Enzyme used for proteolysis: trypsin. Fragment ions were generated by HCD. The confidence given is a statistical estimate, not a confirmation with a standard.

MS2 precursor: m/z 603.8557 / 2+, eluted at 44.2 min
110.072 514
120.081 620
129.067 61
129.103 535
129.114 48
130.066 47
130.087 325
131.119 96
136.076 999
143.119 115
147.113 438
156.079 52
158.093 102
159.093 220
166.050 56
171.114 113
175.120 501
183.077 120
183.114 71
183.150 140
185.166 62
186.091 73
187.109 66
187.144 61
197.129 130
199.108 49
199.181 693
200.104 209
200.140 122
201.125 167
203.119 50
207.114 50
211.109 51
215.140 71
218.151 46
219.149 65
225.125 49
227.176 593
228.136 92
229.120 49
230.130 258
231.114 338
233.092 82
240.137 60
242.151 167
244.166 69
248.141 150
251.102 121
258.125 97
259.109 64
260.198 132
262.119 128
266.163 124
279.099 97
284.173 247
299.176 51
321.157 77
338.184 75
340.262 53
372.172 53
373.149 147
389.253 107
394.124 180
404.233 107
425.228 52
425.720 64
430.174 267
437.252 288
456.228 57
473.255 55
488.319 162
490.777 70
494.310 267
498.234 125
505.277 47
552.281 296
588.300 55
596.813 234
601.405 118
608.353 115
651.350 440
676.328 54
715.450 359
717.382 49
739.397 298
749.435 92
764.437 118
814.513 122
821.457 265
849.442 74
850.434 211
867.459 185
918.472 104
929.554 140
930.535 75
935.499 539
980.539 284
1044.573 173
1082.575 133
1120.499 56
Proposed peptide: LLLQMNPIHK [very high, 99%]
Error: +1.2 ppm
Share of listed intensity explained: 30%
Bonds covered: 7 of 9
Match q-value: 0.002
Peptide ends: one end was not made by the enzyme
Matched peaks: y1 at 147.113; y2 at 284.173; y4 at 494.310; y5 at 608.353; y6 at 739.397; y7 at 867.459; y8 at 980.539; y8^2 at 490.777; b2 at 227.176; b3 at 340.262; y1-18 at 129.103; y1-17 at 130.087; y2-18 at 266.163; y7-17 at 850.434; y7-17^2 at 425.720; a2 at 199.181; int. MNPI at 456.228; immonium H at 110.072